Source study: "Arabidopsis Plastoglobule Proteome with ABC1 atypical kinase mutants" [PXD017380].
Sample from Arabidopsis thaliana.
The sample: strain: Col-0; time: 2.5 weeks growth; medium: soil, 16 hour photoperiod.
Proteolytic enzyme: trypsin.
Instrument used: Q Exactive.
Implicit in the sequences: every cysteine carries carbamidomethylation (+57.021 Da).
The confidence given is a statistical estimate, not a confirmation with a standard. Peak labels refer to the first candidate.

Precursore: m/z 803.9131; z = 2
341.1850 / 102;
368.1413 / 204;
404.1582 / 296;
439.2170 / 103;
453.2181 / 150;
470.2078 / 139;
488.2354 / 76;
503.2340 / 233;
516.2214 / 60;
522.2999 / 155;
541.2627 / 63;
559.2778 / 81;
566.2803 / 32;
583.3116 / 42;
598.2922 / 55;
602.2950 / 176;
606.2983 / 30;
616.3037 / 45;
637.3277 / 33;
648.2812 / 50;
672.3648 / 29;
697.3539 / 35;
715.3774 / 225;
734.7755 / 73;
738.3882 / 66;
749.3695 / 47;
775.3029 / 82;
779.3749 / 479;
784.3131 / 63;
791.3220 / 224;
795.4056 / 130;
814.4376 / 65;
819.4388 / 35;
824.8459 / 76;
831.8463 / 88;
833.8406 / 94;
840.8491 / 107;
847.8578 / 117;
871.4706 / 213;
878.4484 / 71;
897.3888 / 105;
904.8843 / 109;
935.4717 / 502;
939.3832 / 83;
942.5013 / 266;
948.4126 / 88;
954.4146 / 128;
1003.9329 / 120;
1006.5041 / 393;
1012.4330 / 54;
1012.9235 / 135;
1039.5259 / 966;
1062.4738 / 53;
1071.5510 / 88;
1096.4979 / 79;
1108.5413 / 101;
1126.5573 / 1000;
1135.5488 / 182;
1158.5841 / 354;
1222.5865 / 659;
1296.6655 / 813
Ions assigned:
y3: 404.1582
y4: 503.2340
y6: 779.3749
y7: 878.4484
y8: 935.4717
y9: 1006.5041
y10: 1135.5488
y11: 1222.5865
b7: 672.3648
y5-CH4SO: 602.2950
y5-H2O: 648.2812
y6-CH4SO: 715.3774
y8-CH4SO: 871.4706
y10-CH4SO: 1071.5510
y10-H2O++: 559.2778
y11-CH4SO: 1158.5841
b6-H2O: 583.3116
parent-NH3++: 795.4056
Plausible peptides: {"ISALSEAGVIYVM[+15.9949]TH": "90%", "ISALSEAGVIYVMTH[+15.9949]": "10%"}
Too few site-determining ions to place the modification firmly.
Modified residues: oxidation on M13
Calculated mass: 1605.8072 Da
Error: +2.7 ppm
Share of listed intensity explained: 39%
Backbone bonds with an ion: 8 of 14
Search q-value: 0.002
Peptide ends: one end was not made by the enzyme